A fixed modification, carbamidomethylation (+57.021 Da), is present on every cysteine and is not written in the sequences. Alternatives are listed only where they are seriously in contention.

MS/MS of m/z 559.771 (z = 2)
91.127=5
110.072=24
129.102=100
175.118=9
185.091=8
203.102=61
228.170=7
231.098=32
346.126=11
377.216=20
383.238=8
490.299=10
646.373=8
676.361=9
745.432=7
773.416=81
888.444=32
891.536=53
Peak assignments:
y1+	175.118
y3+	377.216
y4+	490.299
y6+	676.361
y7+	773.416
y8+	888.444
b2+	231.098
b3+	346.126
a2+	203.102
Proposed sequence: TEDPDALTTR - confident, 99%
Modified residues: none
Formula: C45H75N13O20
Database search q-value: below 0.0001
Neutral mass: 1117.527 Da

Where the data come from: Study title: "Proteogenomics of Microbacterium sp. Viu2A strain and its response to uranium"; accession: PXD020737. The sample derives from Microbacterium sp. Conditions of this sample: strain: Viu2A. Protease used: trypsin. Recorded on Q Exactive HF.